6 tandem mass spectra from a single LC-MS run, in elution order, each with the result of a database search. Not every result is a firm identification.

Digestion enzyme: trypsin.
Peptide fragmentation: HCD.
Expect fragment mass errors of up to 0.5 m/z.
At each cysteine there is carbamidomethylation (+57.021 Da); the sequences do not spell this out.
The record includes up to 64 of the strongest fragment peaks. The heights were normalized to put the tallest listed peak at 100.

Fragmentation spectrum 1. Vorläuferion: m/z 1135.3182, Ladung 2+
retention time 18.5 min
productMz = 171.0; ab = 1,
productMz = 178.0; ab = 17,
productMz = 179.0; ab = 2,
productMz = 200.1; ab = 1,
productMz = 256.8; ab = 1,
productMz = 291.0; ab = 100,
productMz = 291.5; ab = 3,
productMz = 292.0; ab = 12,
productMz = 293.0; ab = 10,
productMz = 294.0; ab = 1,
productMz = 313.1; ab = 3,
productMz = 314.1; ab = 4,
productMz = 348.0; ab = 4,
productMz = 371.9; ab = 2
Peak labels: no assignments
Ranked matches: none found

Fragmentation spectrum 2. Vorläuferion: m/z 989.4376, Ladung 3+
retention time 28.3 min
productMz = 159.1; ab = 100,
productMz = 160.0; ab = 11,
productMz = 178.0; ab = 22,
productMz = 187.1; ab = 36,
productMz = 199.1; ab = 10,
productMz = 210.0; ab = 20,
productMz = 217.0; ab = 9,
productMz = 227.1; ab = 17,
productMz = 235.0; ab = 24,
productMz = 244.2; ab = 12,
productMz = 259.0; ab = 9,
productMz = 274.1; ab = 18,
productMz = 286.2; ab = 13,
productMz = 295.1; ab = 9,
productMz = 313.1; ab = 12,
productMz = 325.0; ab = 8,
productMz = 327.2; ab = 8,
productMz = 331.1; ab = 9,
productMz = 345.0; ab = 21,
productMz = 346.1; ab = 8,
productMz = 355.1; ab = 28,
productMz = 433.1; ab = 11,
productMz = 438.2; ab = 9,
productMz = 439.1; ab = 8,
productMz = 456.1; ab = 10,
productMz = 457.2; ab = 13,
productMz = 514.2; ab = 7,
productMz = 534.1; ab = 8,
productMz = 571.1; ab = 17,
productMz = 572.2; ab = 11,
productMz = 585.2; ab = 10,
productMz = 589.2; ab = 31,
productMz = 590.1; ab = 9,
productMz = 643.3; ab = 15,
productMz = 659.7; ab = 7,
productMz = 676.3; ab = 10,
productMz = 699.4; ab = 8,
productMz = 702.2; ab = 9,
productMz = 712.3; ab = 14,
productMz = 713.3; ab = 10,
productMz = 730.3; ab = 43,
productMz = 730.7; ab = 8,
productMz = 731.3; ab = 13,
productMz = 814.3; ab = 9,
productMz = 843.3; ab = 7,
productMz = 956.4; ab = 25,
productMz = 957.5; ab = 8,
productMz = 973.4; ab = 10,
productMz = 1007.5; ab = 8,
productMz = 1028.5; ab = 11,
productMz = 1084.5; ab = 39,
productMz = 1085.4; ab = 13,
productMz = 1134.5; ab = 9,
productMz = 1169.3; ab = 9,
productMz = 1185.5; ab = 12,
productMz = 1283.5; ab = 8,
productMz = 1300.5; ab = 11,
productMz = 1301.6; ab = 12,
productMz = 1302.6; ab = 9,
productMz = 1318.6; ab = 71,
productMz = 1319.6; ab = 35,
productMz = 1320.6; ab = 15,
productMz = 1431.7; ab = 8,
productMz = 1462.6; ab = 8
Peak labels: no assignments
Ranked matches: unassigned

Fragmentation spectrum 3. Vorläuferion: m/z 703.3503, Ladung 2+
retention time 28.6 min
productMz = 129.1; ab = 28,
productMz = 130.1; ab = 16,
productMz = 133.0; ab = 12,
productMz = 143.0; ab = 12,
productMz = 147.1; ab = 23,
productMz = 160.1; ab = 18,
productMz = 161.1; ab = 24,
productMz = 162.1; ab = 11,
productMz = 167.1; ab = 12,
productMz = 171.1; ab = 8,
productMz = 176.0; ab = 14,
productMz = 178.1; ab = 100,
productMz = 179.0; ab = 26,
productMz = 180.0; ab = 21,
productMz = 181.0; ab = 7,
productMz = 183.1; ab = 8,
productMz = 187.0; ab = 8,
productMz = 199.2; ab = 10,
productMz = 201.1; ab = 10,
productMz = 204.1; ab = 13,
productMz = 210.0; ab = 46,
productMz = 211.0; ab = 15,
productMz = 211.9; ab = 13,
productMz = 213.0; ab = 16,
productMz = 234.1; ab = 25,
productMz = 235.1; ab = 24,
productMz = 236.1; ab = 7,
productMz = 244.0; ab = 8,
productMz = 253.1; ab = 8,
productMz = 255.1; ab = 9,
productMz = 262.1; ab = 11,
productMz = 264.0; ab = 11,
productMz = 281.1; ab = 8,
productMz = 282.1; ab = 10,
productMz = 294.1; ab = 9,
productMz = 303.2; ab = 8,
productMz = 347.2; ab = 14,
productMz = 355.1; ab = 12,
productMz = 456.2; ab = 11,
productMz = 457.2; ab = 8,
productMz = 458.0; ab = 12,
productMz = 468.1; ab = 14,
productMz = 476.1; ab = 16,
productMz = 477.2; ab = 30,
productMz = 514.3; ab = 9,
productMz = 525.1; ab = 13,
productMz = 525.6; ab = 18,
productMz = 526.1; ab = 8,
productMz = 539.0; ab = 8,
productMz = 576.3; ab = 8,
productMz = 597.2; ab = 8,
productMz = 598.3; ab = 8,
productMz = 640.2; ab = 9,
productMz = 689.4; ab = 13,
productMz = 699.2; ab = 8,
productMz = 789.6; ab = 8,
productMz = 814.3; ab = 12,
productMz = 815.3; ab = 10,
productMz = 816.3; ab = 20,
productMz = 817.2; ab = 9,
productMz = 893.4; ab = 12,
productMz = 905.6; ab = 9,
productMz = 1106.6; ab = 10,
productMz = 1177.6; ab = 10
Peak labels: 262.1: y2+ +SR; 477.2: y4+ +QS; 576.3: y5+ +V; 689.4: y6+ +L; 905.6: y8+ +SE; 1106.6: y10+ +SN; 1177.6: y11+ +A; 282.1: b3-H2O+; 699.2: b7-H2O+; 201.1: a2+
Ranked matches:
1. EVASNSELVQSSR 0.90
Elemental formula: C56H96N18O24
Precursor mass error: +1.1 ppm

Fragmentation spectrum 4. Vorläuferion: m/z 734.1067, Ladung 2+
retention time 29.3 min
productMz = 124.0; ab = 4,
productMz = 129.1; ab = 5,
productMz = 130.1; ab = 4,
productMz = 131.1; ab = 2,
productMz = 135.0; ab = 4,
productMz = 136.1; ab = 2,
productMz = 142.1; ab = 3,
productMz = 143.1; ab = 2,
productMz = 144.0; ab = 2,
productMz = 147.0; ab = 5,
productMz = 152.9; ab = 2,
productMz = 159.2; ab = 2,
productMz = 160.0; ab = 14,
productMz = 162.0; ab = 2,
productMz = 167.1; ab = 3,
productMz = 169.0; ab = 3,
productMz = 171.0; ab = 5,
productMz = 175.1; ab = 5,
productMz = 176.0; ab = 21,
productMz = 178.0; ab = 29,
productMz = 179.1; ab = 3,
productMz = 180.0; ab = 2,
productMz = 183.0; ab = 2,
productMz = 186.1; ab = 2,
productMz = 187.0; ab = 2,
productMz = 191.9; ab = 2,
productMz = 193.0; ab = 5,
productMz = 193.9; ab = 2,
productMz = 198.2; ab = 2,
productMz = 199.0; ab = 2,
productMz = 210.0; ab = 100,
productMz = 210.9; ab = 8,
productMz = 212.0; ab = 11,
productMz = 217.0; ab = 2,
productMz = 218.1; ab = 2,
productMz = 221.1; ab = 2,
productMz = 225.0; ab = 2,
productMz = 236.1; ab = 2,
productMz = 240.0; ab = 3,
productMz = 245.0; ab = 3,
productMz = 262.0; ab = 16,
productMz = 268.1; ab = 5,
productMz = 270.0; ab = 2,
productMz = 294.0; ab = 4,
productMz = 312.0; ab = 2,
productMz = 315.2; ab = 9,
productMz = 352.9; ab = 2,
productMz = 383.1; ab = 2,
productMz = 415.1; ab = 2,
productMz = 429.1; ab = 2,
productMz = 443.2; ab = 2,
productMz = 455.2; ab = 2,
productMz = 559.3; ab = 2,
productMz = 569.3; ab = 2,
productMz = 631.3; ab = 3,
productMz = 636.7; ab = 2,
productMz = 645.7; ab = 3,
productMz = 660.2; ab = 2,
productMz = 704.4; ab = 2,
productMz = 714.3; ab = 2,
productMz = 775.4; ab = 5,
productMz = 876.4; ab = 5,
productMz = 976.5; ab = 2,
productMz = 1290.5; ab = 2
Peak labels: no assignments
Ranked matches: unidentified

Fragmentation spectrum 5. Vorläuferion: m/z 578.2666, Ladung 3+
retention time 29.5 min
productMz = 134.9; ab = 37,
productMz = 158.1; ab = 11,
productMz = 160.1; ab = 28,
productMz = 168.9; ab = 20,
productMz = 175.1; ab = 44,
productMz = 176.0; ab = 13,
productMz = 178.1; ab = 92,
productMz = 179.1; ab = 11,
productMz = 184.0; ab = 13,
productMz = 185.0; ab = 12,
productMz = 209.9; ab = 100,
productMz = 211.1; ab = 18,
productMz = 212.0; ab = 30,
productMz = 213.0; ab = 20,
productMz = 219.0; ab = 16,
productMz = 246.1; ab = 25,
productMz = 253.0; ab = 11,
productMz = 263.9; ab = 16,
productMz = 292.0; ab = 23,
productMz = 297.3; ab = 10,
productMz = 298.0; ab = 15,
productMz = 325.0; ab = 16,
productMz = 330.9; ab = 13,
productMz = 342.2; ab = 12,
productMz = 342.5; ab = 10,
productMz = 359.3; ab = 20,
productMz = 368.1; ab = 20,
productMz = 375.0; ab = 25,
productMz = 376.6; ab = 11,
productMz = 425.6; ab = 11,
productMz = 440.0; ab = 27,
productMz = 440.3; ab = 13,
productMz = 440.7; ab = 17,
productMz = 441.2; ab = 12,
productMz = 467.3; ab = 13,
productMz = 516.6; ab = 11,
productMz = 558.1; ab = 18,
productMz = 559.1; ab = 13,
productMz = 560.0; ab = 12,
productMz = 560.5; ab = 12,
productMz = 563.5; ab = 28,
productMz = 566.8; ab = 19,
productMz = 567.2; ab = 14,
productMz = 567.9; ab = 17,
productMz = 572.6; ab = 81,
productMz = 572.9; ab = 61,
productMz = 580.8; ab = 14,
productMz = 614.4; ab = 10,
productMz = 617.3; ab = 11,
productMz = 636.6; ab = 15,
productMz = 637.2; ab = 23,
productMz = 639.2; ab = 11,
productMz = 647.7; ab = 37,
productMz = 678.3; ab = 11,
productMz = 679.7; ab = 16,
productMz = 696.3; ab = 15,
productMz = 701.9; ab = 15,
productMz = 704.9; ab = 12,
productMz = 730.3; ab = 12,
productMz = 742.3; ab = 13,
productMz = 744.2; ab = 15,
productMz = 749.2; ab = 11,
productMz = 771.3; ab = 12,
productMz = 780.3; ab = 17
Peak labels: 175.1: y1+ +R; 246.1: y2+ +A; 749.2: y7+; 158.1: b3++ or y1-NH3+; 617.3: y13++ or y6-NH3+; 572.6: precursor-H2O+++
Ranked matches:
1. TGRGKDSPAGGDEDSGAR 0.25

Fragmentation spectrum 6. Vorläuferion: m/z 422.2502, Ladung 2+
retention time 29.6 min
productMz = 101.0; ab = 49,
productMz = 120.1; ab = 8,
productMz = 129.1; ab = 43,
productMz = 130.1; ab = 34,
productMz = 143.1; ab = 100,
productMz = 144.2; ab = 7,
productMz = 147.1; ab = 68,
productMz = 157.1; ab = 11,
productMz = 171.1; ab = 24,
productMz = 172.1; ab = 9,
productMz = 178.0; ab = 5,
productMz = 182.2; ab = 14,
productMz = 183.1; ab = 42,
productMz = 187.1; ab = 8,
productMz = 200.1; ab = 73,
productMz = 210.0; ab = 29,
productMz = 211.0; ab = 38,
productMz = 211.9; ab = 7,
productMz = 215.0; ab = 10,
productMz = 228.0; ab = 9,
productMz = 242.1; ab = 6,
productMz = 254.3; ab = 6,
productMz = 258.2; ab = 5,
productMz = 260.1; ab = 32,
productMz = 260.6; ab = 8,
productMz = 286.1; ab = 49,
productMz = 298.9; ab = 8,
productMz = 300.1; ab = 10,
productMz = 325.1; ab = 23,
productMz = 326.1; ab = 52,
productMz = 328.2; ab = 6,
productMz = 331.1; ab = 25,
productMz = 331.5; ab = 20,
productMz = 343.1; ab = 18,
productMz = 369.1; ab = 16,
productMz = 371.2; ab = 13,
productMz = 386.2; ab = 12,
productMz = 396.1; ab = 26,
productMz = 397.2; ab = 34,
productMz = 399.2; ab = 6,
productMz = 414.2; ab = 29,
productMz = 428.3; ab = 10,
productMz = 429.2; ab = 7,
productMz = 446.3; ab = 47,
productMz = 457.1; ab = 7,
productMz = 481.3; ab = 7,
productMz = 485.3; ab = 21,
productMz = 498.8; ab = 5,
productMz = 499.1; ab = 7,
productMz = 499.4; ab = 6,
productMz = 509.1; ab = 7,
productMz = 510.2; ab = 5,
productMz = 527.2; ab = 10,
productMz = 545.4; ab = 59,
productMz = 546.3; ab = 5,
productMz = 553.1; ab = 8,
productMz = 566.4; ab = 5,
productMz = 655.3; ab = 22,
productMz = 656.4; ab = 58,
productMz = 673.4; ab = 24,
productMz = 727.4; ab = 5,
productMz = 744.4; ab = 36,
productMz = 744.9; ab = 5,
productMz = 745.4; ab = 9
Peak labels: 147.1: y1+ +K; 260.1: y2+ +L; 331.1: y3+ +A; 446.3: y4+ +D; 545.4: y5+ +V; 673.4: y6+ +Q; 744.4: y7+ +A; 171.1: b2+ +VA; 129.1: y1-H2O+; 242.1: y2-H2O+; 428.3: y4-H2O+; 655.3: y6-H2O+; 727.4: y7-NH3+; 566.4: b6-H2O+; 143.1: a2+; 485.3: a5+; 546.3: y5+ 13C
Ranked matches:
1. VAQVDALK 0.99
Elemental formula: C37H66N10O12
Precursor mass error: -0.4 ppm